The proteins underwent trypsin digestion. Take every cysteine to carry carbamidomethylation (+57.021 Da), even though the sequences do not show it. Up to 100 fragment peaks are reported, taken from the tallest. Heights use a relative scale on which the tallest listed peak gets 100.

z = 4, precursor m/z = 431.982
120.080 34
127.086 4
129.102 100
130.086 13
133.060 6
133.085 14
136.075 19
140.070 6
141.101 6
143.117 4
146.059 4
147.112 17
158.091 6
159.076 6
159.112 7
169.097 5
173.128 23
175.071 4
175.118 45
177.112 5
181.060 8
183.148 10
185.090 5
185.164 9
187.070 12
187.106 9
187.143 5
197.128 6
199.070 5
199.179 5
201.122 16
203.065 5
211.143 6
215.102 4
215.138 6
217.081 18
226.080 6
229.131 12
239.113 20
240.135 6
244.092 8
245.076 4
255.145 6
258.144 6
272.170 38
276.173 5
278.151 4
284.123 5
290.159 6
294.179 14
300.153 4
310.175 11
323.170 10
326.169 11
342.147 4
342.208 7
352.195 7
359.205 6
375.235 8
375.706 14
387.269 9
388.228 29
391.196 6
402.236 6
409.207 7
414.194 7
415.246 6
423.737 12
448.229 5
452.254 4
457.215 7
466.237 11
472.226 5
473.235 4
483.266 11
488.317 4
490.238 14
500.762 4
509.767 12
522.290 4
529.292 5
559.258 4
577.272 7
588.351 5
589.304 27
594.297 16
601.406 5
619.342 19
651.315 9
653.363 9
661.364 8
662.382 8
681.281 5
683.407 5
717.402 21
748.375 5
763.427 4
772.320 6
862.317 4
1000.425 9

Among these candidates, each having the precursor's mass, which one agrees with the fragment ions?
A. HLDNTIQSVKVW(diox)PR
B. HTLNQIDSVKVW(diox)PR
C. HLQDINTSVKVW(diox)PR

B

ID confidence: 90%
Peak assignments:
y1-NH3: 158.091
y1: 175.118
b2: 239.113
y2-NH3: 255.145
y2: 272.170
b3: 352.195
y5++: 359.205
b4-H2O: 448.229
y7++: 452.254
b4: 466.237
y3-H2O: 472.226
y3: 490.238
y8-H2O++: 500.762
y8++: 509.767
b5-NH3: 577.272
y4: 589.304
b5: 594.297
y5: 717.402